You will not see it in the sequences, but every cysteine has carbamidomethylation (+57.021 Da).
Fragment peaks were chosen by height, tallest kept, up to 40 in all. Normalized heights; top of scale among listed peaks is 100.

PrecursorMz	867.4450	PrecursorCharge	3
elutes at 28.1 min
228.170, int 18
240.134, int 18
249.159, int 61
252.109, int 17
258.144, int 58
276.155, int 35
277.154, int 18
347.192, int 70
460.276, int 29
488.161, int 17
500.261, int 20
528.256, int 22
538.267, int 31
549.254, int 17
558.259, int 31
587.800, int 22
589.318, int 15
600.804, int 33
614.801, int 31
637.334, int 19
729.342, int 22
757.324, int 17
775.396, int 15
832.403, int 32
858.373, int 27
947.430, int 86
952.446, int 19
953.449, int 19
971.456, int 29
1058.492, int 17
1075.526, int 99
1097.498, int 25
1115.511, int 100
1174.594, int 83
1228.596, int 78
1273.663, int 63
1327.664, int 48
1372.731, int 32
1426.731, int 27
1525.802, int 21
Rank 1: YLGGHNDTISGIVVVKDNEEIAEK
Posterior probability: 0.99
Error: +0.1 ppm | Matched intensity: 94% | Bond coverage: 17 of 23 | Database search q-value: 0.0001 | Taxon: Roseburia intestinalis
Labelled peaks:
internal VK: 228.17
a2: 249.16
internal HN: 252.11
y2-H2O: 258.14
y2: 276.16
b2: 277.15
y3: 347.19
y4: 460.28
internal DNEE: 488.16
a5: 500.26
b5: 528.26
y9^2: 538.27
b11-H2O^2: 549.25
b11^2: 558.26
y10^2: 587.80
y5: 589.32
b12^2: 614.80
y11^2: 637.33
b7: 757.32
y22^3: 775.40
y7: 832.40
b8: 858.37
y8: 947.43
b9-H2O: 953.45
b9: 971.46
b10: 1058.49
y9: 1075.53
b11-H2O: 1097.50
b11: 1115.51
y10: 1174.59
b12: 1228.60
y11: 1273.66
b13: 1327.66
y12: 1372.73
b14: 1426.73
b15: 1525.80

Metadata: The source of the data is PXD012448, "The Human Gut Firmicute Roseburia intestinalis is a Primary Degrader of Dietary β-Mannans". The sample comes from Roseburia intestinalis L1-82. Recorded for this sample: strain: L1-82; genome: PRJNA30005; medium: YCFA with 0.5% glucose; time: mid-exponential phase. Protease used: trypsin. Fragmentation was carried out by HCD, with Q Exactive as the instrument.